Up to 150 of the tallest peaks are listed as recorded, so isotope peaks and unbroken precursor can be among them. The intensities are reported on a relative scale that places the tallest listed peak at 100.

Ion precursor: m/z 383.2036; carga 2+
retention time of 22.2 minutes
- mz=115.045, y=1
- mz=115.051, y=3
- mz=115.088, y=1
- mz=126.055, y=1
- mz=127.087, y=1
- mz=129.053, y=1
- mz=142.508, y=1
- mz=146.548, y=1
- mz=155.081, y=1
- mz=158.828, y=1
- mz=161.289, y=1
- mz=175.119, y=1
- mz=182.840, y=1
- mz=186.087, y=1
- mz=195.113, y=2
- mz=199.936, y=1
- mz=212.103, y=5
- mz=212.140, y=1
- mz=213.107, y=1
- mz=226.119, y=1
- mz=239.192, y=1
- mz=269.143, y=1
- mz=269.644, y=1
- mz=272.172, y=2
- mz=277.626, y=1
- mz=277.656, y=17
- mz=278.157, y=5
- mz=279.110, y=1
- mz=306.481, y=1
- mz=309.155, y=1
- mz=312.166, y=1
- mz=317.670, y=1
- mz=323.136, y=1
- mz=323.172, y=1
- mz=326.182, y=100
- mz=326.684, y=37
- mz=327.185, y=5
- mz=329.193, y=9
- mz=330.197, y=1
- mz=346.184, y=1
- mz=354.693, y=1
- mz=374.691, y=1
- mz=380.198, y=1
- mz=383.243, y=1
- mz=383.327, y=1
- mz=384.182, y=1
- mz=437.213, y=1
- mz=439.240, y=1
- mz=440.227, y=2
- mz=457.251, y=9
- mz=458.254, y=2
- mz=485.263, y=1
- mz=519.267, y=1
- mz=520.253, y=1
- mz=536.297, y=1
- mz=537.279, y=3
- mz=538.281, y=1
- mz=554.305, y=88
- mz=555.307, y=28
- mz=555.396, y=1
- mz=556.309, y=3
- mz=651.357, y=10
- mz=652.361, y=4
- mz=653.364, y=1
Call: GGPPQGPR
Confidence in the match: 99%
PTMs: none
Molecular formula: C32H52N12O10
Calculated monoisotopic mass: 764.3929 Da
Intensity explained: 97%
Cleavages seen: 7 of 7
Protein match: Cleavage stimulation factor subunit 2 tau variant (CSTF2T, Q9H0L4)
Position in protein: 486-493
Taxon: Homo sapiens
Annotation: 326.18 y6++, 554.31 y5, 326.68 y6++ iso1, 555.31 y5 iso1, 277.66 y5++, 651.36 y6, 329.19 y3, 457.25 y4, 212.10 b3, 327.19 y6++ iso2, 278.16 y5++ iso1, 652.36 y6 iso1, 556.31 y5 iso2, 537.28 y5-NH3, 115.05 b2, 272.17 y2, 440.23 y4-NH3, 458.25 y4 iso1, 195.11 int. PP, 323.17 int. PPQ, 175.12 y1, 155.08 int. GP, 354.69 y7++, 317.67 y6-NH3++, 309.16 b4, 127.09 int. GP-CO, 437.21 b5, 330.20 y3 iso1, 312.17 y3-NH3, 269.14 y5-NH3++, 226.12 int. PQ, 653.36 y6 iso2, 538.28 y5-NH3 iso1, 213.11 b3 iso1, 374.69 p-NH3++, 439.24 y4-H2O, 346.18 y7-NH3++, 269.64 y5-NH3++ iso1, 186.09 int. QG

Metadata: The sample was sourced from Homo sapiens. Frag. method: HCD.